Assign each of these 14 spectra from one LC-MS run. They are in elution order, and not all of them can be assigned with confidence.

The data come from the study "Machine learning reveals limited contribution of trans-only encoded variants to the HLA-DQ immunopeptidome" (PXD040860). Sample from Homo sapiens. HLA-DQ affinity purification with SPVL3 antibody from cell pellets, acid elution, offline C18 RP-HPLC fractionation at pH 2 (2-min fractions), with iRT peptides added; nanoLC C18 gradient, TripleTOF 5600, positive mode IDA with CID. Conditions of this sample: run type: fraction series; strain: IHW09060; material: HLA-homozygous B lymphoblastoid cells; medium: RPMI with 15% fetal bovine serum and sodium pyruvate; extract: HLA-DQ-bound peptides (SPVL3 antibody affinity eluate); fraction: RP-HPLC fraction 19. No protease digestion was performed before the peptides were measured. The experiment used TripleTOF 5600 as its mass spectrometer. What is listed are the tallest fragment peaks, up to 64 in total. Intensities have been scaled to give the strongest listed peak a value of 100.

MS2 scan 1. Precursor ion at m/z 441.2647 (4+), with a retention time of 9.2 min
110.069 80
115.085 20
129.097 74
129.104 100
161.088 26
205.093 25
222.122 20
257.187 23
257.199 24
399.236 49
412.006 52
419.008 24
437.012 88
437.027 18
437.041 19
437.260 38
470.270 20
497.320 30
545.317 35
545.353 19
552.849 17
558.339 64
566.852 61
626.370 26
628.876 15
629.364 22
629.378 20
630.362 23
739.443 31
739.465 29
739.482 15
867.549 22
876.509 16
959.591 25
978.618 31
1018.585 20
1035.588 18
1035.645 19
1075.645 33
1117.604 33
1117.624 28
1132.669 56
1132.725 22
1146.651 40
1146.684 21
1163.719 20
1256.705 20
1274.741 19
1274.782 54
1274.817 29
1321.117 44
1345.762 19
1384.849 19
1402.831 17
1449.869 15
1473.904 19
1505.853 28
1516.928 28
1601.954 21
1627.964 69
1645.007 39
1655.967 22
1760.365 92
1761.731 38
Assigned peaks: [(110.069, "imm(H)"), (129.104, "b2²⁺"), (161.088, "y2"), (257.199, "b2"), (399.236, "internal-RLE"), (437.012, "precursor-NH3⁴⁺"), (437.260, "precursor-NH3⁴⁺ M+1"), (497.320, "internal-LVQR"), (545.317, "y15³⁺"), (558.339, "b15³⁺"), (566.852, "b9²⁺"), (628.876, "b11-H2O²⁺"), (629.378, "b11-NH3²⁺"), (630.362, "y7"), (978.618, "b8-NH3"), (1132.669, "b9"), (1274.782, "b11"), (1384.849, "b12-H2O"), (1402.831, "b12"), (1505.853, "y14"), (1601.954, "b14"), (1655.967, "b15-NH3")]
Best match: KKLVQRLEHAAKQAAA (90%)
Modified residues: none
Elemental formula: C77H136N26O21
Intensity explained: 43%

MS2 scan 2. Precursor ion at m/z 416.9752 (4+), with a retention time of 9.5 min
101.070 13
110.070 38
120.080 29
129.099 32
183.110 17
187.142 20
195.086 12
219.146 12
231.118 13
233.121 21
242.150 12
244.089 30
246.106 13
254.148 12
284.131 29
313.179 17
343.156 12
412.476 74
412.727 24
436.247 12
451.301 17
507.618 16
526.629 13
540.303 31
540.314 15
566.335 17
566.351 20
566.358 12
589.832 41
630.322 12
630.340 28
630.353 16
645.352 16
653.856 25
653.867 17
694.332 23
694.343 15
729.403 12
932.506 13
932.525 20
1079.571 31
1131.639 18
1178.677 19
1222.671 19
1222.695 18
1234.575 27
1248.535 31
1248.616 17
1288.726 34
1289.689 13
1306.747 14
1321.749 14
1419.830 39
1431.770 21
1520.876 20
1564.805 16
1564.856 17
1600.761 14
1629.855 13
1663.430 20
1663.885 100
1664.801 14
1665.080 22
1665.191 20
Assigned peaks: [(101.070, "imm(Q)"), (110.070, "imm(H)"), (120.080, "imm(F)"), (246.106, "b3"), (284.131, "y3"), (412.476, "precursor-H2O⁴⁺"), (412.727, "precursor-NH3⁴⁺"), (436.247, "y12³⁺"), (507.618, "y14³⁺"), (526.629, "y15³⁺"), (540.303, "y10²⁺"), (589.832, "y11²⁺"), (645.352, "y12-NH3²⁺"), (653.856, "y12²⁺"), (932.525, "y9"), (1079.571, "y10"), (1178.677, "y11"), (1289.689, "y12-NH3"), (1306.747, "y12"), (1419.830, "y13"), (1520.876, "y14")]
Best match: SGTLQVFVRKHGAHGA (80%)

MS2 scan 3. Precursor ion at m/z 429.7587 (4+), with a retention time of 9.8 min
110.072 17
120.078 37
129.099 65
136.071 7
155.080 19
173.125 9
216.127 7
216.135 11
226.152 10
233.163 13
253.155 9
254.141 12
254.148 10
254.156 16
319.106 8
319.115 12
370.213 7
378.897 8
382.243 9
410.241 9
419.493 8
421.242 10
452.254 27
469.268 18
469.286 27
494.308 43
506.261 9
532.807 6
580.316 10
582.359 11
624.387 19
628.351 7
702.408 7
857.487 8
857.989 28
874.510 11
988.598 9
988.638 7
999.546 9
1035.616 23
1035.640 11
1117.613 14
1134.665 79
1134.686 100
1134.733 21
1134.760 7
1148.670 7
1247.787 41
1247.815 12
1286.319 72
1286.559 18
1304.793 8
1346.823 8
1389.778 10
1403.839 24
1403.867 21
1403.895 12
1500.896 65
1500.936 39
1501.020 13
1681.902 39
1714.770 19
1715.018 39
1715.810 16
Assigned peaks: [(120.078, "imm(F)"), (216.135, "b2"), (254.148, "internal-PGV"), (370.213, "b4"), (378.897, "y9³⁺"), (382.243, "internal-KPGV"), (452.254, "b5-NH3"), (469.268, "b5"), (494.308, "y8²⁺"), (582.359, "b6"), (624.387, "y10²⁺"), (628.351, "y5-NH3"), (702.408, "y12²⁺"), (857.487, "y7-NH3"), (874.510, "y7"), (1117.613, "y9-NH3"), (1134.665, "y9"), (1247.787, "y10"), (1346.823, "y11"), (1403.839, "y12"), (1500.896, "y13")]
Best match: SKPGVIFLTKRSRQV (99%)
Modified residues: none
Elemental formula: C77H134N24O20
Intensity explained: 36%

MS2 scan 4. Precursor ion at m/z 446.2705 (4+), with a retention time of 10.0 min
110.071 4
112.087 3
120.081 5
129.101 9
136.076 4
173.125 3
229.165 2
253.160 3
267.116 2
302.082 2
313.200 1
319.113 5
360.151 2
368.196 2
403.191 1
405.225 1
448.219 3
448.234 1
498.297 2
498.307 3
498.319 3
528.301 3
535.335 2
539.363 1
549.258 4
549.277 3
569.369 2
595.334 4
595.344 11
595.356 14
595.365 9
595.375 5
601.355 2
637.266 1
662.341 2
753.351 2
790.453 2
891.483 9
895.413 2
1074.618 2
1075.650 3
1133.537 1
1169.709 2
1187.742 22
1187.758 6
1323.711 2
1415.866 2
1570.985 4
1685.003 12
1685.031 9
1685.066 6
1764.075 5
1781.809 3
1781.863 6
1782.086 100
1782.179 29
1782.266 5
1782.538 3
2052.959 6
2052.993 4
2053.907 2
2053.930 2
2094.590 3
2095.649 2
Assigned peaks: [(112.087, "imm(R-NH3)"), (360.151, "y3-NH3"), (448.219, "y4"), (549.258, "y5"), (595.356, "b5"), (662.341, "y6"), (790.453, "y7"), (1074.618, "y9"), (1169.709, "y10-H2O"), (1187.742, "y10"), (1415.866, "y12"), (1685.031, "y14"), (1782.086, "precursor")]
Best match: PLRLDIKRKLTARSD (99%)
Modified residues: none
Elemental formula: C77H140N26O22
Intensity explained: 43%

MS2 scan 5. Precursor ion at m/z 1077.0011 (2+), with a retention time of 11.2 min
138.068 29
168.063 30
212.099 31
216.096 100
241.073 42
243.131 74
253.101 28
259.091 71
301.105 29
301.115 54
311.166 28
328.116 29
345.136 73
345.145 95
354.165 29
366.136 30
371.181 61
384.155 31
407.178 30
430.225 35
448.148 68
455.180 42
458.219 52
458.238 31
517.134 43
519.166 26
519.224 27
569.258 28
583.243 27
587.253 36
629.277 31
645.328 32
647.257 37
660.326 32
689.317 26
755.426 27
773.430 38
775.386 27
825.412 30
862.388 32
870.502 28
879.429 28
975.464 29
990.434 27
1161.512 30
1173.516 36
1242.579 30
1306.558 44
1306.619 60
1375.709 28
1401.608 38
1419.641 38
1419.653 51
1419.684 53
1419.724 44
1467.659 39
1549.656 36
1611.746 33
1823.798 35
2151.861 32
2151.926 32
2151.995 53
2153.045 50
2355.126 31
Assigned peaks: [(259.091, "y2-H2O"), (301.115, "b3"), (345.145, "internal-SQE"), (384.155, "b4-CH4SO"), (430.225, "internal-STQI"), (448.148, "b4"), (458.219, "internal-ISQE"), (519.166, "b5"), (519.224, "y4"), (583.243, "b6-CH4SO"), (629.277, "y5-H2O"), (647.257, "b6"), (862.388, "b8"), (975.464, "y8"), (990.434, "b9"), (1161.512, "b11-NH3"), (1242.579, "b12-CH4SO"), (1306.558, "b12"), (1401.608, "b13-H2O"), (1419.653, "b13")]
Best match: GDQM(ox)AQKSQSTQISQELEE (99%)
Modified residues: oxidation on M4
Elemental formula: C85H141N25O38S
Intensity explained: 33%

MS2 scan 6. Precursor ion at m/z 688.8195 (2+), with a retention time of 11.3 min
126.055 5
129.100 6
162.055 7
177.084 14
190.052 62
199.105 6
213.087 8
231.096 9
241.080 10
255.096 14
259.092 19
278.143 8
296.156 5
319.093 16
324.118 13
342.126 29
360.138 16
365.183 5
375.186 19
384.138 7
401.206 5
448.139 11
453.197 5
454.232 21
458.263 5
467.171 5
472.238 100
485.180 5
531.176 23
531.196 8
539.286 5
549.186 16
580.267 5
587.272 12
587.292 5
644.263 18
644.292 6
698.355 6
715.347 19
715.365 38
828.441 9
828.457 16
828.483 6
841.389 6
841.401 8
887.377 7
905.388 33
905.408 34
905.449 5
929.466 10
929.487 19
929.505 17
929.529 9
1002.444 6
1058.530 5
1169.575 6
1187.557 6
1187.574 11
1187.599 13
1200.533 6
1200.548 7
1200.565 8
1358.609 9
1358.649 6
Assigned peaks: [(162.055, "a1"), (177.084, "y2"), (190.052, "b1"), (199.105, "internal-PT"), (213.087, "internal-DP"), (231.096, "internal-ET"), (241.080, "internal-EE-H2O"), (255.096, "b2-CH4SO"), (259.092, "internal-EE"), (296.156, "internal-PPT"), (319.093, "b2"), (342.126, "internal-EET-H2O"), (360.138, "internal-EET"), (375.186, "y4"), (384.138, "b3-CH4SO"), (448.139, "b3"), (453.197, "b7²⁺"), (454.232, "y5-H2O"), (458.263, "internal-TIKD"), (472.238, "y5"), (485.180, "b4-CH4SO"), (531.176, "b4-H2O"), (549.186, "b4"), (587.272, "y6"), (644.263, "b5-H2O"), (644.292, "b11²⁺"), (715.365, "y7"), (828.441, "y8"), (841.389, "b7-CH4SO"), (887.377, "b7-H2O"), (905.388, "b7"), (929.487, "y9"), (1002.444, "b8"), (1058.530, "y10"), (1169.575, "y11-H2O"), (1187.574, "y11"), (1200.548, "b10")]
Best match: (ac)-M(ox)EETIKDPPTSA (99%)
Modified residues: acetylation on the N-terminus and oxidation on M1
Elemental formula: C57H93N13O24S
Intensity explained: 71%

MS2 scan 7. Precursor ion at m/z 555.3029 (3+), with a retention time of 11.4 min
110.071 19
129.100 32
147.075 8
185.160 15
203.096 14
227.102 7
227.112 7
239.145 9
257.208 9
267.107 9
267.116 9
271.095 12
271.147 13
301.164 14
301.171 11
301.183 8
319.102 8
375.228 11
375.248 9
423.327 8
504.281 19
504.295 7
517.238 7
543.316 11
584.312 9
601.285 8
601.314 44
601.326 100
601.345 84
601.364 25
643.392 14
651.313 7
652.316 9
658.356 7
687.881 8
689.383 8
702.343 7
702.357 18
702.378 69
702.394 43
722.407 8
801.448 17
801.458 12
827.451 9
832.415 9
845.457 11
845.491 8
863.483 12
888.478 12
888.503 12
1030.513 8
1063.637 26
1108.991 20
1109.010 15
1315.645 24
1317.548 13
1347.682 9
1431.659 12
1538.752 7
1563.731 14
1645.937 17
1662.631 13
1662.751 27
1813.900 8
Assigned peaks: [(185.160, "a2"), (301.171, "y5²⁺"), (375.228, "y3"), (504.281, "y4"), (584.312, "y5-NH3"), (601.326, "y5"), (689.383, "b6"), (702.378, "y6"), (801.448, "y7"), (845.457, "b8-H2O"), (863.483, "b8"), (888.478, "y8")]
Best match: IVKYNASSVTPESLR (99%)
Modified residues: none
Elemental formula: C73H122N20O24
Intensity explained: 28%

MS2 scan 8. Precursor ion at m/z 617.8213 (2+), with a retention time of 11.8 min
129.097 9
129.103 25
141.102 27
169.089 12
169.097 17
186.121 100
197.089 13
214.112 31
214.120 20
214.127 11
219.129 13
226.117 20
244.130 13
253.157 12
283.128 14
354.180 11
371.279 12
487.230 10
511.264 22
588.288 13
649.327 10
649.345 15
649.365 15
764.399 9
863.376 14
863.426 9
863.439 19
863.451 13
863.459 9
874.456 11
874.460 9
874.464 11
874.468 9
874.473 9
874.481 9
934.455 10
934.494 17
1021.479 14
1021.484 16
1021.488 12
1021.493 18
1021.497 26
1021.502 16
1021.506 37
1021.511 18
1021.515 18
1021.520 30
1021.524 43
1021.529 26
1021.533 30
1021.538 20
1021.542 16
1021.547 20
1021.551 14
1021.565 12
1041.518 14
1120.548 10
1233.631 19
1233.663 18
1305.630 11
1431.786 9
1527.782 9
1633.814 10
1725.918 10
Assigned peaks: [(186.121, "a2"), (197.089, "b2-NH3"), (214.120, "b2"), (354.180, "b4-H2O"), (511.264, "y10²⁺"), (649.345, "y6"), (764.399, "y7"), (863.451, "y8"), (934.494, "y9"), (1021.515, "y10")]
Best match: NVSAVDKSTGKE (99%)
Modified residues: none
Elemental formula: C50H87N15O21
Intensity explained: 22%

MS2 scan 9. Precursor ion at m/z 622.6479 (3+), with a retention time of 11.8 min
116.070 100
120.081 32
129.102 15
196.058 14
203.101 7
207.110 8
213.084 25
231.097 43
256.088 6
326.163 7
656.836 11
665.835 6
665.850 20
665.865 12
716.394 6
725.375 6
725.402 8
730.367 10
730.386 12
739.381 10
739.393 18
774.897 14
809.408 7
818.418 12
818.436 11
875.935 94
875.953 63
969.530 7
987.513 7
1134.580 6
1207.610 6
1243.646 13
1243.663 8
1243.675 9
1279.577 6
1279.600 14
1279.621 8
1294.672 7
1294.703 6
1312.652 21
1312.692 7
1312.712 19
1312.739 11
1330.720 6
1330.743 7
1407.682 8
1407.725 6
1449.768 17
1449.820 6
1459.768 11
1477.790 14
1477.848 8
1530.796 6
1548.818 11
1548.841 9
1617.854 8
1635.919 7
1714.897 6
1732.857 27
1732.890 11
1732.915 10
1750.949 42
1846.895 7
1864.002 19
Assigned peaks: [(116.070, "y1"), (120.081, "imm(F)"), (203.101, "a2"), (213.084, "b2-H2O"), (231.097, "b2"), (326.163, "b3-H2O"), (656.836, "b12-H2O²⁺"), (665.850, "b12²⁺"), (730.386, "b13-H2O²⁺"), (739.381, "b13²⁺"), (774.897, "b14²⁺"), (809.408, "b15-H2O²⁺"), (818.418, "b15²⁺"), (875.935, "b16²⁺"), (1243.663, "b11"), (1312.692, "b12-H2O"), (1330.720, "b12"), (1449.768, "a13"), (1459.768, "b13-H2O"), (1477.790, "b13"), (1530.796, "b14-H2O"), (1548.818, "b14"), (1617.854, "b15-H2O"), (1732.857, "b16-H2O")]
Best match: ETIKNVRTATESFASDP (90%)
Modified residues: none
Elemental formula: C79H128N22O30
Intensity explained: 52%

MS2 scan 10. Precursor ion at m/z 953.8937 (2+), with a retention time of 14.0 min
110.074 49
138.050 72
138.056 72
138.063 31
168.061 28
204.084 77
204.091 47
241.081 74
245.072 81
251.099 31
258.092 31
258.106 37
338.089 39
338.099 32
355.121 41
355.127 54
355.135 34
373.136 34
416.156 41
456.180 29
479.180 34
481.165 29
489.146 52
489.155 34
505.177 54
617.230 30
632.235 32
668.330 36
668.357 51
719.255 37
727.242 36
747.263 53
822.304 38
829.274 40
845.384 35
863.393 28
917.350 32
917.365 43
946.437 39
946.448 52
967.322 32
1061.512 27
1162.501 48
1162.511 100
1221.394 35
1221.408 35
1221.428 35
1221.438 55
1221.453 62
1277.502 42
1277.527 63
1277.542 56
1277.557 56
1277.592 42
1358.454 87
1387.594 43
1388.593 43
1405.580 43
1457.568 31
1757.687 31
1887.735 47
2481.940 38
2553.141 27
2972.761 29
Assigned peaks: [(110.074, "imm(H)"), (241.081, "b2-NH3"), (258.106, "b2"), (355.127, "b3-H2O"), (373.136, "b3"), (416.156, "internal-YDH"), (668.330, "y7"), (727.242, "b6-H2O"), (822.304, "b14-H2O²⁺"), (829.274, "b7-NH3"), (946.437, "y9"), (1162.501, "y11"), (1221.408, "b10-H2O"), (1277.527, "y12"), (1358.454, "b11-H2O"), (1387.594, "y13-H2O"), (1388.593, "y13-H2O M+1"), (1405.580, "y13"), (1457.568, "b12-H2O"), (1757.687, "b16-H2O")]
Best match: QEDEQDTDYDHVADGGL (90%)
Modified residues: none
Elemental formula: C77H111N21O36
Intensity explained: 32%

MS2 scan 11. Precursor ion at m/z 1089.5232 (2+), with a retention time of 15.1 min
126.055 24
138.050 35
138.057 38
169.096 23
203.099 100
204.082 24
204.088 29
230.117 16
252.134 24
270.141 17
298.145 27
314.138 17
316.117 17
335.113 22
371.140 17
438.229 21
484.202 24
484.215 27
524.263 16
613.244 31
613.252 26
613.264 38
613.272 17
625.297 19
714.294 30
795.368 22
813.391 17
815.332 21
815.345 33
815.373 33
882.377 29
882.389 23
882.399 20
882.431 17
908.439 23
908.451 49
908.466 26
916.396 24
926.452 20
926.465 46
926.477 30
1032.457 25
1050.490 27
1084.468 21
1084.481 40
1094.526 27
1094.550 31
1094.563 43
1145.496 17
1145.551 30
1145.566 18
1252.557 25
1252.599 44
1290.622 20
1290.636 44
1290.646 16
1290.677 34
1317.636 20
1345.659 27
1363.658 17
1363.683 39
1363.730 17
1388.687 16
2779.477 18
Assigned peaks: [(203.099, "y2"), (252.134, "internal-PAT-H2O"), (270.141, "internal-PAT"), (298.145, "internal-PAE"), (314.138, "y3-H2O"), (316.117, "internal-EGE"), (438.229, "internal-PAPAT"), (484.202, "internal-PAEGE"), (524.263, "b5"), (613.244, "internal-PAEGEE"), (625.297, "b6"), (795.368, "b8-H2O"), (813.391, "b8"), (815.345, "y8"), (908.451, "b9-H2O"), (916.396, "y9"), (926.452, "b9"), (1084.481, "y11"), (1094.550, "b11"), (1252.557, "y13"), (1345.659, "b14-H2O"), (1363.683, "b14")]
Best match: TPNPNTTSLPAPATPAEGEEPS (90%)
Modified residues: none
Elemental formula: C92H144N24O37
Intensity explained: 37%

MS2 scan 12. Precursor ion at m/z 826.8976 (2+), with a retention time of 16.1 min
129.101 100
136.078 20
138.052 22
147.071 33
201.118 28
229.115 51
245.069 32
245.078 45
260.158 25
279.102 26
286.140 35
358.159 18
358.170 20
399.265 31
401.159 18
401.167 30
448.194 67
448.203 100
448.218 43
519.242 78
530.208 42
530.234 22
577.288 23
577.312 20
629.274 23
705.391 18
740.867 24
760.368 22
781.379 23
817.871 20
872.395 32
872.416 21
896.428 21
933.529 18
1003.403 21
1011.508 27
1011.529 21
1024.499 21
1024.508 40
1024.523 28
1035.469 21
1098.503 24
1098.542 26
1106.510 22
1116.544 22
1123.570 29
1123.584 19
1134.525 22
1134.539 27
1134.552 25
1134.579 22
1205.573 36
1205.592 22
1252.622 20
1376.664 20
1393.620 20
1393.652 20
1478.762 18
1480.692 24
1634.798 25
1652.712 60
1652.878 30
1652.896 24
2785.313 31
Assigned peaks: [(136.078, "imm(Y)"), (245.078, "y2-H2O"), (286.140, "b3"), (358.159, "internal-LDE"), (401.167, "b4"), (448.203, "y4"), (519.242, "y5"), (530.208, "b5"), (629.274, "b6"), (740.867, "y13²⁺"), (760.368, "b14²⁺"), (781.379, "y7"), (817.871, "precursor-H2O²⁺"), (872.395, "b8"), (1024.499, "y9"), (1035.469, "b9"), (1106.510, "y10-NH3"), (1116.544, "b10-H2O"), (1123.570, "y10"), (1134.525, "b10"), (1205.573, "b11"), (1252.622, "y11"), (1480.692, "y13")]
Best match: GDLDEVKDYVAKGED (99%)
Modified residues: none
Elemental formula: C70H109N17O29
Intensity explained: 38%

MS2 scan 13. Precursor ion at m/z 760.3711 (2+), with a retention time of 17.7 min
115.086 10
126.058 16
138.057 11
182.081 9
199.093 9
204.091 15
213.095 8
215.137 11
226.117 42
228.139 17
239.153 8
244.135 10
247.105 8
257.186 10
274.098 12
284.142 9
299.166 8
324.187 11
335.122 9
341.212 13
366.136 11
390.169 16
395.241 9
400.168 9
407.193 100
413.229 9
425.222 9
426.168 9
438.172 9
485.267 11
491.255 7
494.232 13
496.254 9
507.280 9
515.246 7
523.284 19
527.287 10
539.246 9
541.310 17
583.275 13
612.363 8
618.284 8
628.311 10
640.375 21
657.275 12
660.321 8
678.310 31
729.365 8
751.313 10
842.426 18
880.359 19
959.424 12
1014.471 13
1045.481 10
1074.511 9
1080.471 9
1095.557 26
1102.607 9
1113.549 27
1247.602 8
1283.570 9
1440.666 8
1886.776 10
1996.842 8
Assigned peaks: [(182.081, "y1"), (215.137, "a2"), (226.117, "internal-PQ"), (228.139, "internal-VQ"), (324.187, "b3-H2O"), (390.169, "y3-NH3"), (407.193, "y3"), (494.232, "y4"), (523.284, "b5-H2O"), (541.310, "b5"), (612.363, "a6"), (640.375, "b6"), (678.310, "y6"), (842.426, "b8"), (880.359, "y8"), (1095.557, "b11-H2O"), (1113.549, "b11")]
Best match: ELVQAVSDPSSPQY (90%)
Modified residues: none
Elemental formula: C66H102N16O25
Intensity explained: 47%

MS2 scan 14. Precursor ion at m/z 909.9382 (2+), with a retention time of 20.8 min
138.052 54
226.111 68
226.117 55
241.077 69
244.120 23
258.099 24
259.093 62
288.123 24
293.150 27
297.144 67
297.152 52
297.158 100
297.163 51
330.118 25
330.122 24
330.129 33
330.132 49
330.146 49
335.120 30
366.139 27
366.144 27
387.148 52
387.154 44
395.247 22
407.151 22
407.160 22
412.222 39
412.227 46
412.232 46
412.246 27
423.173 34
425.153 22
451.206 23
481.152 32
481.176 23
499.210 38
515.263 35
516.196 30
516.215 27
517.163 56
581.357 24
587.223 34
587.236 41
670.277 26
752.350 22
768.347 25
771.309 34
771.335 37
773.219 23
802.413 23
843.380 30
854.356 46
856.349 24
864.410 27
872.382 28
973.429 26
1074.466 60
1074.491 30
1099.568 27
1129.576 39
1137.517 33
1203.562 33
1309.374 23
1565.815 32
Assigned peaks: [(259.093, "b2"), (297.158, "y3-H2O"), (330.129, "b3"), (387.154, "b4"), (412.222, "y4"), (516.196, "b5"), (587.236, "b6"), (670.277, "b7-H2O"), (771.309, "b8-H2O"), (872.382, "b9-H2O"), (973.429, "b10-H2O"), (1074.466, "b11-H2O")]
Best match: (ac)-SEAGEATTTTTTTLPQAP (90%)
Modified residues: acetylation on the N-terminus
Elemental formula: C75H123N19O33
Intensity explained: 22%